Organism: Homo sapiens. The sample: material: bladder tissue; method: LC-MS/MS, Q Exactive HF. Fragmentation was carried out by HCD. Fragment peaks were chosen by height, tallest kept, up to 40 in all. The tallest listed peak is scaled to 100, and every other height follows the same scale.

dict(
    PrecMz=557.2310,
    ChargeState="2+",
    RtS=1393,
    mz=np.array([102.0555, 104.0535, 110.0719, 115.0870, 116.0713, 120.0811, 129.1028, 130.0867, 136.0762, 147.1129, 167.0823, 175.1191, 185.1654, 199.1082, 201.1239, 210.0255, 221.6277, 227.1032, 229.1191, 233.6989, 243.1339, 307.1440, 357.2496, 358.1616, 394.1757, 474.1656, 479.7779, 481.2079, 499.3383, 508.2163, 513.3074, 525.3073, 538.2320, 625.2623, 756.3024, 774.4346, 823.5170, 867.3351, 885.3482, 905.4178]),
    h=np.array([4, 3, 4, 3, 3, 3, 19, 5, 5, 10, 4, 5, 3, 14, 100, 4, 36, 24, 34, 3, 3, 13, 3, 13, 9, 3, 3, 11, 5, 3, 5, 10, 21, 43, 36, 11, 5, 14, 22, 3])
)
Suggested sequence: DLEMSGSSC(+57.02)K
Certainty: almost certain
Close rivals: n/a
Calculated monoisotopic mass: 1112.4478 Da; Mass error: -0.3 ppm; Explained intensity: 69%; Backbone bonds with an ion: 8 of 9; Protein match: Dual E2 ubiquitin-conjugating enzyme/E3 ubiquitin-protein ligase BIRC6 (BIRC6, Q9NR09); Order not shown by the fragments: D1-L2
Identified fragments:
- 147.11: y1 +K
- 307.14: y2 +C(+57.02)
- 394.18: y3 +S
- 481.21: y4 +S
- 538.23: y5 +G
- 625.26: y6 +S
- 756.30: y7 +M
- 885.35: y8 +E
- 229.12: b2 +DL
- 358.16: b3 +E
- 129.10: y1-18
- 130.09: y1-17
- 867.34: y8-18
- 201.12: a2
- 243.13: internal LE
- 102.06: imm E
- 104.05: imm M